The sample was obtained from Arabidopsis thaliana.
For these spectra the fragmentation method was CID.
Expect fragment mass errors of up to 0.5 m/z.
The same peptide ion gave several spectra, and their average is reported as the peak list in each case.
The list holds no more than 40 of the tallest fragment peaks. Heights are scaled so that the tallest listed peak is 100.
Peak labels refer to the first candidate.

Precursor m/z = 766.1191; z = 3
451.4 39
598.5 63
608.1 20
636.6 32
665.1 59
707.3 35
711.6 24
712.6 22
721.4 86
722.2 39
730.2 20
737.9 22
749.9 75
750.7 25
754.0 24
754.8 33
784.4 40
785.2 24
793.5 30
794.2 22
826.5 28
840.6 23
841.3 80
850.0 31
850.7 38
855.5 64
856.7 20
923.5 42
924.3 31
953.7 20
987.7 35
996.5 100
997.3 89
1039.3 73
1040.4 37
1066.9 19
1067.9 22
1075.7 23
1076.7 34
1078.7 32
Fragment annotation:
m/z 451.4: y1+
m/z 598.5: y2+
m/z 711.6: y3+
m/z 855.5: y5+
m/z 953.7: b3+
m/z 1067.9: b5+
m/z 608.1: b6++
m/z 636.6: b7++
m/z 665.1: b8++
m/z 721.4: b9++
m/z 749.9: b10++
m/z 793.5: b11++
m/z 850.0: b12++
m/z 923.5: b13++
Putative peptide: [iTRAQ8plex]-K[iTRAQ8plex]SEGGFGGLGSLFK[iTRAQ8plex]
Est. probability: 99%
Alternatives: none found
Matched intensity: 39% | Backbone bonds with an ion: 10 of 13 | Order not shown by the fragments: K1-E3